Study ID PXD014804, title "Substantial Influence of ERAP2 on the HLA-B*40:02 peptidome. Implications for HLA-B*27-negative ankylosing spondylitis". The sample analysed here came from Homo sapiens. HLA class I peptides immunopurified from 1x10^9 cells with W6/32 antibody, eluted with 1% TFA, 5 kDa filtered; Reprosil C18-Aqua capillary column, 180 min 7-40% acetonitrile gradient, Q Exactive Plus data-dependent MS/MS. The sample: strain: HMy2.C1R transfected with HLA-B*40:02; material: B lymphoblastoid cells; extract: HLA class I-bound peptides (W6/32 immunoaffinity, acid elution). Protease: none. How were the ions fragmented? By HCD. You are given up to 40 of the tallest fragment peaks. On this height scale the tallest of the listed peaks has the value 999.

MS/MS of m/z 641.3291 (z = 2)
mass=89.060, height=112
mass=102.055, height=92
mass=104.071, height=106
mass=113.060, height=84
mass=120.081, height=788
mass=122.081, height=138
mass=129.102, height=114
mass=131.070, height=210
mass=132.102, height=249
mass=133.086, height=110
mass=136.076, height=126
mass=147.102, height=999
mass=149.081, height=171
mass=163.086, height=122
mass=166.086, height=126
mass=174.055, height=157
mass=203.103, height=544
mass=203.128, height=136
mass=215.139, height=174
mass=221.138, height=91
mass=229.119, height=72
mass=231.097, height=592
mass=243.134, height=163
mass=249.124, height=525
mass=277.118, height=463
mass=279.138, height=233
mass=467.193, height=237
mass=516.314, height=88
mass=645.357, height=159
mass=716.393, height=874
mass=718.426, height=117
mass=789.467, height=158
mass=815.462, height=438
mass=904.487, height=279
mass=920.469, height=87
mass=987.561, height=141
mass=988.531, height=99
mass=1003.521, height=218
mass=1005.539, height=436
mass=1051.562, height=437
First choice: TEFDAARLVM(ox)L
Certainty: 0.99
Modifications: oxidation on M10; Chemical formula: C56H92N14O18S; Calculated mass: 1280.6435 Da; Intensity explained: 38%; Backbone bonds with an ion: 6 of 10; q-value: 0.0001; Taxon: Homo sapiens; Stretches of unproven order: T1-E2, A6-V9
Explained peaks: 120.081: Imm-F; 231.097: b2; 203.103: a2; 1051.562: y9; 904.487: y8; 132.102: y1; 279.138: y2; 1003.521: b9; 215.139: y2-CH4SO; 789.467: y7; 987.561: y9-CH4SO; 718.426: y6; 102.055: Imm-E